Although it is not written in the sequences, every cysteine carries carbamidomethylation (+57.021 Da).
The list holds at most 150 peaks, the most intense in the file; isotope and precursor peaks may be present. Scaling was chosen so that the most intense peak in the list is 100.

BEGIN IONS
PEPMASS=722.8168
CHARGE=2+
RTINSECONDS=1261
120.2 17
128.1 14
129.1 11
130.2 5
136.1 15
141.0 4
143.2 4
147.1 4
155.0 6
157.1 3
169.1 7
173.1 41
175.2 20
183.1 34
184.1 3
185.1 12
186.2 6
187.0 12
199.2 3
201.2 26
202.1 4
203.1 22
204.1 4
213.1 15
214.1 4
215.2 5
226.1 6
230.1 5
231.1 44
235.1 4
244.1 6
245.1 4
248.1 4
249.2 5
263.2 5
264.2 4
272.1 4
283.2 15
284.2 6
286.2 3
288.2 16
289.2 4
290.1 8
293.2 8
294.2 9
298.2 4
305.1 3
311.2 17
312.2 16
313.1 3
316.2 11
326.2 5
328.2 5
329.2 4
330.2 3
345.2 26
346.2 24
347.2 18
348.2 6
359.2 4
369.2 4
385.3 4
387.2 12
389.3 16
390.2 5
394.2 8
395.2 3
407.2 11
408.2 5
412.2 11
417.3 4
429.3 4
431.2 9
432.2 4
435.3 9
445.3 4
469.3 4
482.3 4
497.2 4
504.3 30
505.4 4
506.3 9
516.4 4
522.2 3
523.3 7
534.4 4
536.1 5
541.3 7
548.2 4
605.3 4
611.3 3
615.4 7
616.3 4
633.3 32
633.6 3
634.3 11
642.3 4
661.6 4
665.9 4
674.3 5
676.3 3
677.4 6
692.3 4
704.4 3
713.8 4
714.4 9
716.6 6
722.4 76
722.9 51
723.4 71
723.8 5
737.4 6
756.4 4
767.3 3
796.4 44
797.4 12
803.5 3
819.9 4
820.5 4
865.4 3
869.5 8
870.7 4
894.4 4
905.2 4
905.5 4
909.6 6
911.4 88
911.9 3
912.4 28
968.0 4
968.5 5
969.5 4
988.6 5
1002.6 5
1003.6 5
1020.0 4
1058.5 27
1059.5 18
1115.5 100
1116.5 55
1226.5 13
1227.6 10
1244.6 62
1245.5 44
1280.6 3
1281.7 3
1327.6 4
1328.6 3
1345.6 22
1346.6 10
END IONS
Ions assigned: 175.2: y1 +R; 389.3: y3 +VD; 504.3: y4 +D; 633.3: y5 +E; 796.4: y6 +Y; 911.4: y7 +D; 1058.5: y8 +F; 1115.5: y9 +G; 1244.6: y10 +E; 1345.6: y11 +T; 201.2: b2 +VT; 387.2: b4 +EG; 534.4: b5 +F; 157.1: y1-H2O; 894.4: y7-NH3; 1226.5: y10-H2O; 1327.6: y11-H2O; 183.1: b2-H2O; 369.2: b4-H2O; 516.4: b5-H2O; 173.1: a2; 359.2: a4; 506.3: a5; 120.2: Imm-F; 136.1: Imm-Y; 390.2: y3 13C; 505.4: y4 13C; 797.4: y6 13C; 1059.5: y8 13C; 1116.5: y9 13C; 1245.5: y10 13C; 1346.6: y11 13C
Proposed sequence: VTEGFDYEDVDR, almost certain
PTMs: none; Formula: C62H89N15O25; Intensity explained: 44%; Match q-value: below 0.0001; Source protein: Uncharacterized protein (Nmar_0187, A9A1W2); Residues: 63-74; Measured neutral mass: 1443.619 Da; Residues whose order the peaks leave open: V10-D11

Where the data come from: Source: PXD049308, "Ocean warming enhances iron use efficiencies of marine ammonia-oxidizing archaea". organism=Nitrosopumilus maritimus SCM1. Experimental condition: strain: SCM1; material: whole cells; medium: trace metal clean medium with 1 mM ammonia. The enzyme used for digestion was trypsin. Instrument | Orbitrap Fusion. Fragments were measured at unit resolution, so match them within 0.5 m/z.